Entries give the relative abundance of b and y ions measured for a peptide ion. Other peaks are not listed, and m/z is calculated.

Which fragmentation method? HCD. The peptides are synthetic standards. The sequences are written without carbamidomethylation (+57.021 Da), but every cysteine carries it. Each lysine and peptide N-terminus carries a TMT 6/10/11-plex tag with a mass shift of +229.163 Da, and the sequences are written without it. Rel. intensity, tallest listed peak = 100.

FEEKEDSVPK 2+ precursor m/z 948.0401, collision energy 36
376.276   9 y1;
377.239   5 b1;
473.328   100 y2;
506.281   7 b2;
561.316   1 b5++;
572.397   4 y3;
618.829   16 b6++;
630.882   6 y7++;
635.324   7 b3;
659.429   23 y4;
662.345   8 b7++;
695.403   5 y8++;
711.879   6 b8++;
759.924   4 y9++;
774.456   5 y5;
903.498   4 y6;
992.582   7 b4;
1121.624   7 b5;
1236.651   39 b6;
1260.756   3 y7;
1323.683   20 b7;
1389.799   1 y8;
1422.752   20 b8;
1518.842   2 y9;
1519.804   1 b9

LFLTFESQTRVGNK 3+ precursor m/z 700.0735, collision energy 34
343.254   95 b1;
376.276   51 y1;
401.758   4 y5++;
452.282   7 y6++;
490.323   48 b2;
547.340   59 y3;
559.828   100 y8++;
603.407   30 b3;
624.349   10 y9++;
646.409   44 y4;
697.883   21 y10++;
704.454   33 b4;
726.906   23 b10++;
748.407   42 y11++;
776.440   3 b11++;
804.949   42 y12++;
851.523   11 b5;
861.972   7 b13++;
878.483   81 y13++;
903.557   4 y6;
980.565   32 b6;
1067.597   5 b7;
1118.648   4 y8;
1394.759   3 y10

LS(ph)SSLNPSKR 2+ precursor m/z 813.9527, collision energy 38
175.119   83 y1;
343.254   100 b1;
415.756   6 y5++;
472.298   4 y6++;
510.253   4 b2;
515.814   8 y7++;
532.377   12 y2;
559.330   21 y8++;
642.829   2 y9++;
716.462   76 y4;
726.897   4 b9++;
830.505   23 y5;
911.444   7 b6;
943.589   13 y6;
1030.621   14 y7;
1117.653   27 y8

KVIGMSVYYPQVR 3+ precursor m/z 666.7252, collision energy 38
175.119   100 y1;
250.153   3 y4++;
274.187   9 y2;
294.218   45 b1++;
343.752   68 b2++;
400.294   38 b3++;
402.246   4 y3;
428.805   56 b4++;
494.325   45 b5++;
499.299   52 y4;
537.841   100 b6++;
587.375   72 b7++;
662.362   26 y5;
668.907   66 b8++;
686.497   6 b2;
750.438   15 b9++;
825.425   38 y6;
856.602   5 b4;
924.494   11 y7;
987.643   5 b5;
1011.526   22 y8;
1074.675   7 b6;
1142.566   7 y9;
1173.743   7 b7;
1199.588   30 y10;
1312.672   15 y11;
1336.806   4 b8;
1411.740   9 y12

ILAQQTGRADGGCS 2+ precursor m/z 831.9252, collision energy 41
266.081   13 y2;
343.254   100 b1;
456.338   53 b2;
495.150   3 y5;
527.375   41 b3;
549.335   14 b8++;
566.188   5 y6;
642.367   45 b10++;
655.434   30 b4;
779.310   6 y8;
783.493   16 b5;
880.358   7 y9;
884.540   6 b6;
1008.416   4 y10;
1136.475   7 y11;
1207.512   15 y12;
1320.596   17 y13

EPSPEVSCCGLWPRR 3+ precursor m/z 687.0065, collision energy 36
175.119   47 y1;
214.640   8 y3++;
331.220   41 y2;
359.213   76 b1;
428.273   15 y3;
543.298   57 b3;
552.763   6 y8++;
596.279   5 y9++;
645.813   25 y10++;
758.861   27 y12++;
769.393   100 b5;
784.458   9 y6;
802.377   9 y13++;
850.903   86 y14++;
868.461   24 b6;
942.950   18 b14++;
955.493   15 b7;
1115.524   5 b8;
1191.551   6 y9;
1275.555   7 b9;
1332.576   8 b10

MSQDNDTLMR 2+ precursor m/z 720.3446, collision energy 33
175.119   57 y1;
306.159   8 y2;
361.211   35 b1;
419.243   6 y3;
448.243   12 b2;
520.291   100 y4;
576.301   11 b3;
635.318   4 y5;
691.328   51 b4;
749.361   50 y6;
805.371   6 b5;
864.388   7 y7;
920.398   53 b6;
992.447   5 y8;
1021.446   18 b7;
1079.479   23 y9;
1134.530   16 b8;
1265.570   13 b9

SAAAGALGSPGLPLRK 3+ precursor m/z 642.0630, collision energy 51
266.692   1 y2++;
317.202   67 b1;
323.234   1 y3++;
371.760   4 y4++;
376.276   57 y1;
388.239   68 b2;
428.303   1 y5++;
459.276   73 b3;
505.340   3 y7++;
530.314   44 b4;
587.335   100 b5;
658.372   70 b6;
742.514   7 y4;
771.456   10 b7;
828.478   9 b8;
912.619   2 y6;
915.510   4 b9;
1009.672   6 y7;
1096.704   1 y8;
1153.725   5 y9;
1266.810   2 y10;
1394.868   2 y12

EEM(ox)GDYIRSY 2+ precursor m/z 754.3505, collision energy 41
182.081   12 y1;
269.113   11 y2;
359.213   54 b1;
425.214   12 y3;
488.255   43 b2;
538.298   32 y4;
692.312   4 b4;
701.362   100 y5;
807.339   23 b5;
816.389   5 y6;
873.410   23 y7;
970.403   7 b6

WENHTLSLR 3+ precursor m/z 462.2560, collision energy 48
175.119   100 y1;
288.203   14 y2;
375.235   34 y3;
398.701   3 b4++;
416.250   60 b1;
449.224   1 b5++;
488.319   40 y4;
545.292   77 b2;
589.367   31 y5;
659.335   43 b3;
726.426   1 y6

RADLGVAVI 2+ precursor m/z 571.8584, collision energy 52
132.102   17 y1;
231.170   9 y2;
343.213   20 b4++;
371.724   100 b5++;
386.271   24 b1;
421.258   17 b6++;
456.777   2 b7++;
457.308   11 b2;
458.297   4 y5;
572.335   63 b3;
685.419   13 b4;
686.408   4 y7;
742.441   57 b5;
841.509   13 b6;
912.546   2 b7

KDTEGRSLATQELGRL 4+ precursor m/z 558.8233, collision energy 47
132.102   17 y1;
288.203   6 y2;
294.218   13 b1++;
345.224   72 y3;
351.731   100 b2++;
358.208   3 y6++;
382.561   13 b6+++;
402.255   21 b3++;
411.572   5 b7+++;
449.266   5 b8+++;
458.309   39 y4;
466.776   32 b4++;
472.945   8 b9+++;
495.287   24 b5++;
506.628   7 b10+++;
549.314   14 b11+++;
573.338   10 b6++;
587.351   20 y5;
592.328   9 b12+++;
616.854   4 b7++;
649.030   4 b14+++;
702.455   8 b2;
708.914   7 b9++;
715.410   18 y6;
759.438   10 b10++;
765.915   5 y14++;
816.457   17 y7;
823.467   4 b11++;
887.495   24 y8;
989.567   4 b5;
1000.579   4 y9;
1087.611   8 y10